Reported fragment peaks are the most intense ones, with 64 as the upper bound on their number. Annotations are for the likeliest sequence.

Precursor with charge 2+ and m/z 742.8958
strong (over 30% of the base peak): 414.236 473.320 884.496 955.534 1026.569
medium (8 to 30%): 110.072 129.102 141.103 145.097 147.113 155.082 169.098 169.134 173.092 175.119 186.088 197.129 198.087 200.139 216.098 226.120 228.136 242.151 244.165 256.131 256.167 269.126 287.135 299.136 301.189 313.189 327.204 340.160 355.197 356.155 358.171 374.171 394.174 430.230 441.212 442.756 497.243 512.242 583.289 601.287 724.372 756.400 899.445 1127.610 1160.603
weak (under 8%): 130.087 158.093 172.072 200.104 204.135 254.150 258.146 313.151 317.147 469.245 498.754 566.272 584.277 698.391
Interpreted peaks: y1-H2O at 129.102 | y1-NH3 at 130.087 | internal AP-CO at 141.103 | a2 at 145.097 | y1 at 147.113 | b2-H2O at 155.082 | internal AN-CO at 158.093 | internal AP at 169.098 | b2 at 173.092 | internal AN at 186.088 | internal GAA at 200.104 | internal APG at 226.120 | b3-H2O at 269.126 | b3 at 287.135 | b4-H2O at 340.160 | b4 at 358.171 | b5-H2O at 441.212 | y9++ at 442.756 | y4 at 473.320 | b6-H2O at 512.242 | b7-H2O at 583.289 | b7 at 601.287 | y9 at 884.496 | y10 at 955.534 | y11 at 1026.569 | y12 at 1127.610
Matches: {"TANATAAPGAADGLRK": "99%"}
Theoretical neutral mass: 1483.7743 Da
Error: +1.8 ppm
Matched intensity: 52%
Cleavages seen: 8 of 15
Protein match: GB1/RHD3-type G domain-containing protein (atln-1, Q9BMU4)
Neutral mass: 1483.777 Da

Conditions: Species listed for the study: Caenorhabditis elegans and Homo sapiens. Digested with trypsin. Instrument: Q Exactive HF (fragmentation by HCD).